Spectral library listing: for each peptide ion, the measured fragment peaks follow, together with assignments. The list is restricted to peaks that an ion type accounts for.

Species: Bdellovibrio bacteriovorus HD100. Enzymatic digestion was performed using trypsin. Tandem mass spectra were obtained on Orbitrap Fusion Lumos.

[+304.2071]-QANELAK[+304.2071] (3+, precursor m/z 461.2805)
226.082 / 50 [NE-H2O internal], 244.092 / 45 [NE internal], 305.213 / 138 [cleaved tag], 405.277 / 80 [a(1)], 433.272 / 624 [b(1)], 451.319 / 621 [y(1)],
476.314 / 40 [a(2)], 487.281 / 75 [b(2)-NH3], 504.308 / 337 [b(2)], 522.355 / 999 [y(2)], 590.356 / 36 [a(3)], 618.352 / 440 [b(3)],
635.440 / 130 [y(3)], 719.398 / 177 [a(4)], 730.367 / 55 [b(4)-NH3], 747.393 / 699 [b(4)], 860.478 / 22 [b(5)]
ID confidence: 99%

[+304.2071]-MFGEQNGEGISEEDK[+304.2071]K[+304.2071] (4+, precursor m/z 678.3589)
243.110 / 56 [QN internal], 305.215 / 149 [cleaved tag], 436.256 / 467 [b(1)], 442.315 / 247 [y(2) 2+], 451.321 / 308 [y(1)], 499.829 / 157 [y(3) 2+],
564.349 / 204 [y(4) 2+], 583.323 / 423 [b(2)], 628.871 / 258 [y(5) 2+], 640.345 / 429 [b(3)], 672.387 / 999 [y(6) 2+], 728.927 / 126 [y(7) 2+],
741.394 / 116 [a(4)], 757.440 / 521 [y(8) 2+], 769.387 / 579 [b(4)], 821.961 / 56 [y(9) 2+], 850.471 / 138 [y(10) 2+], 897.447 / 205 [b(5)],
907.495 / 54 [y(11) 2+], 1011.489 / 92 [b(6)], 1237.550 / 55 [b(9)-NH3], 1254.581 / 107 [b(9)]
ID confidence: 99%

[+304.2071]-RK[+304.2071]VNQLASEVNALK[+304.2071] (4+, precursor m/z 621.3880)
305.214 / 72 [cleaved tag], 449.963 / 58 [b(6) 3+], 451.319 / 999 [y(1)], 473.638 / 60 [b(7) 3+], 502.651 / 74 [b(8) 3+], 545.665 / 645 [b(9) 3+],
564.403 / 357 [y(2)], 578.689 / 254 [b(10) 3+], 616.703 / 554 [b(11) 3+], 635.441 / 155 [y(3)], 640.382 / 57 [b(12) 3+], 674.440 / 57 [b(6) 2+],
709.959 / 136 [b(7) 2+], 749.484 / 123 [y(4)], 753.475 / 122 [b(8) 2+], 808.992 / 79 [b(9)-H2O 2+], 817.995 / 644 [b(9) 2+], 867.530 / 179 [b(10) 2+],
915.544 / 37 [b(11)-H2O 2+], 924.546 / 182 [b(11) 2+], 960.074 / 56 [b(12) 2+]
ID confidence: 99%

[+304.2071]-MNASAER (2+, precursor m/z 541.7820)
175.119 / 999 [y(1)], 287.135 / 183 [y(2)-NH3], 305.214 / 182 [cleaved tag], 358.170 / 192 [y(3)-NH3], 408.261 / 155 [a(1)], 436.254 / 544 [b(1)],
462.230 / 300 [y(4)], 550.297 / 280 [b(2)], 621.331 / 503 [b(3)], 630.286 / 186 [y(6)-NH3], 647.304 / 145 [y(6)], 690.354 / 215 [b(4)-H2O],
708.364 / 374 [b(4)], 779.401 / 196 [b(5)], 908.445 / 385 [b(6)]
ID confidence: 99%